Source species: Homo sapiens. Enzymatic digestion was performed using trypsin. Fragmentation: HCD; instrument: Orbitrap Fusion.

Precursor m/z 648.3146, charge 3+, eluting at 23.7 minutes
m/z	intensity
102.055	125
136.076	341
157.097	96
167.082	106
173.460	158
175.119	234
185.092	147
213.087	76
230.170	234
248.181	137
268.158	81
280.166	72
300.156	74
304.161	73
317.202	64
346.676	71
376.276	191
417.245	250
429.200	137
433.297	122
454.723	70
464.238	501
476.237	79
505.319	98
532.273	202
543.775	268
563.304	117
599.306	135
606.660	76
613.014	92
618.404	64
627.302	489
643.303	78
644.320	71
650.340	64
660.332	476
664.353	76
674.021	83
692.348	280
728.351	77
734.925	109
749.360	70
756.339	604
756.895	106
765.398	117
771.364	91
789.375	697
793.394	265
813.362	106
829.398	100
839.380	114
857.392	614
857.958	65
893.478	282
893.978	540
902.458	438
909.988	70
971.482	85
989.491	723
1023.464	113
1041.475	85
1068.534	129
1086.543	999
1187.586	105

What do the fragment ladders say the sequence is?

The 3+ precursor ion, m/z 648.3146, has neutral mass 1941.922 Da.

Stepping through the y ions from the C-terminus, beginning from water plus a proton (19.018):
y1 175.119: +156.101 = R
y2 304.161: +129.042 = E
y3 417.245: +113.084 = L/I
y4 532.273: +115.028 = D
y5 660.332: +128.059 = Q
y6 789.375: +129.043 = E
y7 902.458: +113.083 = L/I
y8 989.491: +87.033 = S
y9 1086.543: +97.052 = P
y10 1187.586: +101.043 = T
The gap from the last y ion to the whole peptide (MH+) is 755.34, which corresponds to a gap, not read here

Start at 1.007 (a proton) and follow the b series from the N-terminus:
b1 317.202: +316.195 = S with the terminal +229.16
b2 464.238: +147.036 = M(+15.99)
b3 627.302: +163.064 = Y
b4 756.339: +129.037 = E
b5 857.392: +101.053 = T
b7 1041.475: +184.083 = maybe P + S; order not shown

The peptide assignment is (tmt)-SM(ox)YETPSLEQDLER, for which the calculated mass is 1941.919 Da. Caveat: nothing in these steps tells L from I.

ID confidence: 99%
Labelled peaks: E immonium 102.055; Y immonium 136.076; internal PS-CO 157.097; internal PS-H2O 167.082; y1 175.119; internal PS 185.092; tag ion 230.170; y2 304.161; b1 317.202; y3 417.245; b2 464.238; y4 532.273; y9(2+) 543.775; b3-CH4SO 563.304; a3 599.306; b3 627.302; y5-NH3 643.303; y5 660.332; b4-CH4SO 692.348; a4 728.351; b4 756.339; y6-H2O 771.364; y6 789.375; b5-CH4SO 793.394; a5 829.398; b5-H2O 839.380; b5 857.392; y7 902.458; y8-H2O 971.482; y8 989.491; b7-H2O 1023.464; b7 1041.475; y9-H2O 1068.534; y9 1086.543; y10 1187.586